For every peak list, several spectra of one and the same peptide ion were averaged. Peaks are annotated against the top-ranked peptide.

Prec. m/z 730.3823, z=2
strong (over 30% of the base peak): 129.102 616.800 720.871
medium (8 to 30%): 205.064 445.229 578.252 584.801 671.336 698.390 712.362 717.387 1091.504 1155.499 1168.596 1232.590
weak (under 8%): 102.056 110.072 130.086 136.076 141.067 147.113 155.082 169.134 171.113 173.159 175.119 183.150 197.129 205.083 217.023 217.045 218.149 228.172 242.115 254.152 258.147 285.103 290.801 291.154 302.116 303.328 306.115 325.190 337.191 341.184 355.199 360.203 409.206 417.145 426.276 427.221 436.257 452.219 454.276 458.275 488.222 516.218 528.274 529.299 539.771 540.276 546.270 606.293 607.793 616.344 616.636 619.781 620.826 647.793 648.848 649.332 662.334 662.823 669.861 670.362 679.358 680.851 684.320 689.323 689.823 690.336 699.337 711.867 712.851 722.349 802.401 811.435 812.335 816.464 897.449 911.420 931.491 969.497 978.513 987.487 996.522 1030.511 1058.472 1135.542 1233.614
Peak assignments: 175.119 is y1; 458.275 is y4; 616.344 is y6; 717.387 is y7; 816.464 is y8; 539.771 is y10++; 1135.542 is y11; 1232.590 is y12; 616.800 is y12++; 680.851 is y13++; 228.172 is b2; 529.299 is b5; 931.491 is b9; 607.793 is y12-H2O++; 648.848 is y13-CH4SO++; 1168.596 is b12-H2O; 584.801 is b12-H2O++; 698.390 is prec-CH4SO++; 302.116 is int(PGM[+15.9949]); 355.199 is int(APSV); 417.145 is int(PGM[+15.9949]D); 516.218 is int(PGM[+15.9949]DV); 1233.614 is y12 isotope
Possible peptides: {"VKPGM[+15.9949]DVTSAPSVR": "secure, 99%"}
Modified residues: oxidation on M5 | Theoretical neutral mass: 1458.7501 Da | Cleavages seen: 11 of 13 | Order not fixed by the main ion series: P11-V13

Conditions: Species: Escherichia coli. The peptide ions were fragmented by HCD.